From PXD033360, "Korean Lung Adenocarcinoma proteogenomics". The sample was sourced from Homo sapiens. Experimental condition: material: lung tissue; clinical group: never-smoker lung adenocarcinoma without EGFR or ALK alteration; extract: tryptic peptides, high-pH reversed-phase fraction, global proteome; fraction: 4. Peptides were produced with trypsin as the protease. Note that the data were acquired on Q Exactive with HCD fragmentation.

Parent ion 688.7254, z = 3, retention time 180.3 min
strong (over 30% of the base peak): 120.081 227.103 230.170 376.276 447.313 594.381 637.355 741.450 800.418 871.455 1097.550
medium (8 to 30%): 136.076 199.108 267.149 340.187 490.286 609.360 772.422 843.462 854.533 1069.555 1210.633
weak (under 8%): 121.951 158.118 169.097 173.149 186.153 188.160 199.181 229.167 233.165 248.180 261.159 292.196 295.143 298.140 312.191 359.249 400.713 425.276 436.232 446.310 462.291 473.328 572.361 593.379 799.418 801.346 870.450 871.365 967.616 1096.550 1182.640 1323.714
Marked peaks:
| m/z | ion |
|---|---|
| 376.276 | y1 +K[TMT6plex] |
| 447.313 | y2 +A |
| 594.381 | y3 +F |
| 741.450 | y4 +F |
| 854.533 | y5 +L |
| 967.616 | y6 +L |
| 490.286 | b2 +[TMT6plex]-PY |
| 637.355 | b3 +F |
| 800.418 | b4 +Y |
| 871.455 | b5 +A |
| 1097.550 | b7 +PE |
| 1210.633 | b8 +L |
| 1323.714 | b9 +L |
| 359.249 | y1-NH3 |
| 462.291 | a2 |
| 609.360 | a3 |
| 772.422 | a4 |
| 843.462 | a5 |
| 1069.555 | a7 |
| 1182.640 | a8 |
| 169.097 | AP internal |
| 199.108 | PE-CO internal |
| 227.103 | PE internal |
| 233.165 | LF-CO internal |
| 261.159 | LF internal |
| 267.149 | FF-CO internal |
| 295.143 | FF internal |
| 298.140 | APE internal |
| 340.187 | PEL internal |
| 120.081 | imm. F |
| 136.076 | imm. Y |
| 230.170 | intact tag |
Possible identities:
1. [TMT6plex]-PYFYAPELLFFAK[TMT6plex], 0.99
Calculated mass: 2063.1538 Da
Mass error: +0.3 ppm
Species: Homo sapiens
Specificity: one end was not made by the enzyme
Order taken from the database: P1-Y2, P6-E7